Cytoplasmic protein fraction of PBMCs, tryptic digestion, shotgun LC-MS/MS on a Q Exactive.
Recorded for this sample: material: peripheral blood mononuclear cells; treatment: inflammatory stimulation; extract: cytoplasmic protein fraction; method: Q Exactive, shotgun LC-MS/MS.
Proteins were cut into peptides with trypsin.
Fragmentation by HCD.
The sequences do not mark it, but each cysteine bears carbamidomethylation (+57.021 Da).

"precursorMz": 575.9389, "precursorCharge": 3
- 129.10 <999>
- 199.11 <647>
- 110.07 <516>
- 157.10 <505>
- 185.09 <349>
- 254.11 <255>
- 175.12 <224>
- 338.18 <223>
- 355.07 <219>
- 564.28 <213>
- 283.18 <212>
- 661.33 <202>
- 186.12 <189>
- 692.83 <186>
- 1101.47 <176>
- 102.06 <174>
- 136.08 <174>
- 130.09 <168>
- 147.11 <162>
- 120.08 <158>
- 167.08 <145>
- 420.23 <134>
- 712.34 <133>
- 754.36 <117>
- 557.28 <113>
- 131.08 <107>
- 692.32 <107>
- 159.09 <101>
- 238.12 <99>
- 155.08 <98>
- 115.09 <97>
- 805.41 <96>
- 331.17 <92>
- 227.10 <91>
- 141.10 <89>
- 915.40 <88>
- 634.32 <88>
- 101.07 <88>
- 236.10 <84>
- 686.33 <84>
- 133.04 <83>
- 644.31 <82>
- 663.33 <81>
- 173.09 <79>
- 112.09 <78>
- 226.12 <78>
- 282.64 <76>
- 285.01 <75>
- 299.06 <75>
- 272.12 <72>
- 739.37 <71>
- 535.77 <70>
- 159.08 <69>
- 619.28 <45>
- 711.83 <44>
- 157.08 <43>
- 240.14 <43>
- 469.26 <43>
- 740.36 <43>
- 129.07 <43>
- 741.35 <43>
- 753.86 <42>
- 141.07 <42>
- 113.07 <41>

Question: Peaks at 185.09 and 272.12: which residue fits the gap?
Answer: The distance between the peaks is 87.03, which fits the residue mass of serine (S), 87.03.

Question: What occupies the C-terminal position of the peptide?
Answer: Lysine, written K.

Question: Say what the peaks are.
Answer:
129.10 → y(1)-H2O
110.07 → H immonium
157.10 → a(2)
185.09 → b(2)
254.11 → b(3)-H2O
283.18 → int(PGK)
1101.47 → y(8)
102.06 → E immonium
130.09 → y(1)-NH3
147.11 → y(1)
167.08 → b(2)-H2O
420.23 → y(3)
557.28 → y(4)
692.32 → y(11)++
159.09 → W immonium
915.40 → y(7)
686.33 → y(5)
133.04 → C(cam) immonium
226.12 → int(APG)
272.12 → b(3)
469.26 → int(PGKW)

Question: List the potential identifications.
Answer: SPSAPGKWNDEHCLK
Est. probability: 99%

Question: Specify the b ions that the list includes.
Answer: b2 and b3.

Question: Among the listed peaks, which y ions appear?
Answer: y1, y3, y4, y5, y7, y8 and y11.

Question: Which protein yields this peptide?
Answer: P-selectin (SELP, P16109), residues 138 to 152.